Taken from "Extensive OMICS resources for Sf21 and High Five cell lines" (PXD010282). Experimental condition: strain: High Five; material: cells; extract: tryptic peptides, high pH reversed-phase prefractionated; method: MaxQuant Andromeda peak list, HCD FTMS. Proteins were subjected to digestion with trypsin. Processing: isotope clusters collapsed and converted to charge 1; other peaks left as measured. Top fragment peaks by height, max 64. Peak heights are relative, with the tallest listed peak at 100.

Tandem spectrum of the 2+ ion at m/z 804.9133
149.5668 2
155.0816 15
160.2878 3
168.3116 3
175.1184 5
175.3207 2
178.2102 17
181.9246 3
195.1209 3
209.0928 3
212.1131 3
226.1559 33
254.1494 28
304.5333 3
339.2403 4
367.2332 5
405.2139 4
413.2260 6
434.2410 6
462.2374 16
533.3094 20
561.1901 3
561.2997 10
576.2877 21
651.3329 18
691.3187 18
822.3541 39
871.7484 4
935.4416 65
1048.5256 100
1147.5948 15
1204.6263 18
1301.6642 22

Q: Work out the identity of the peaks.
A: 175.1184 y1 +R, 413.2260 y3 +HT, 576.2877 y4 +Y, 691.3187 y5 +D, 822.3541 y6 +M, 935.4416 y7 +L, 1048.5256 y8 +L, 1147.5948 y9 +V, 1204.6263 y10 +G, 1301.6642 y11 +P, 651.3329 y11(2+), 209.0928 b2 +(pyro)-QP, 405.2139 b4 +VP, 462.2374 b5 +G, 561.2997 b6 +V, 434.2410 a5, 533.3094 a6, 155.0816 PG internal, 254.1494 VPG internal, 367.2332 PGVL internal

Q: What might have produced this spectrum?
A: (pyro)-QPVPGVLLMDYHTR - 99%

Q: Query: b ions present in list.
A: b2, b4, b5 and b6.